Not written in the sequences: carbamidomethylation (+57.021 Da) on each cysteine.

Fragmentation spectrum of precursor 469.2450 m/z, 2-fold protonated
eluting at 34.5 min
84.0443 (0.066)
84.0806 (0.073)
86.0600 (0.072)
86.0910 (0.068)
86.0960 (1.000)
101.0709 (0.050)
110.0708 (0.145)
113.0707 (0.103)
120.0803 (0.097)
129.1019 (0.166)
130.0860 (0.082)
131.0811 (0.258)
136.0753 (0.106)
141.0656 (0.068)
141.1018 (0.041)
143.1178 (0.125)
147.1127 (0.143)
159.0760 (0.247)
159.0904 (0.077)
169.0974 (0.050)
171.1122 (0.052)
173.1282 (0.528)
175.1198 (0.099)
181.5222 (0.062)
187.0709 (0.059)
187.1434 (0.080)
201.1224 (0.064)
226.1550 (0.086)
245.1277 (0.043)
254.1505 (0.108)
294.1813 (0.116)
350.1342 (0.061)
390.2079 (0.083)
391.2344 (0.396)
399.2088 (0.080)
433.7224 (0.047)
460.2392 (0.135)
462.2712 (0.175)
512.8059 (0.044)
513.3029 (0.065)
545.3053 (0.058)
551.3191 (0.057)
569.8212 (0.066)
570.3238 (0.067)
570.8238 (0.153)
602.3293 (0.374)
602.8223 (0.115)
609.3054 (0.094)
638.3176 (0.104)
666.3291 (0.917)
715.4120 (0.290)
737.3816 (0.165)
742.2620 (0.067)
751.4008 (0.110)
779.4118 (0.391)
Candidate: GTLGM[Oxidation]APFK
Conf.: 99%
Runners-up: none in contention
Bonds covered: 7 of 8 | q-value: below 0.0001 | Source protein: Endonuclease IV APN (TGME49_288680, S8EZS4) | Location: 617-625 | Protein's organism: Toxoplasma gondii | Observed mass: 936.475 Da | Order not shown by the fragments: G1-T2
Identified fragments: 147.11 [y1]; 294.18 [y2]; 391.23 [y3]; 462.27 [y4]; 609.31 [y5]; 666.33 [y6]; 779.41 [y7]; 390.21 [y7²⁺]; 159.08 [b2]; 129.10 [y1-H2O]; 130.09 [y1-NH3]; 545.31 [y5-CH4SO]; 602.33 [y6-CH4SO]; 715.41 [y7-CH4SO]; 141.07 [b2-H2O]; 254.15 [b3-H2O]; 131.08 [a2]; 460.24 [precursor-H2O²⁺]; 141.10 [internal AP-CO]; 143.12 [internal LG-CO]; 169.10 [internal AP]; 171.11 [internal LG]; 245.13 [internal PF]; 84.08 [Imm-K-NH3]; 86.10 [Imm-L/I]; 120.08 [Imm-F]

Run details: The sample was taken from Toxoplasma gondii ME49. Proteins were subjected to digestion with trypsin. What were the spectra measured on? Orbitrap Eclipse.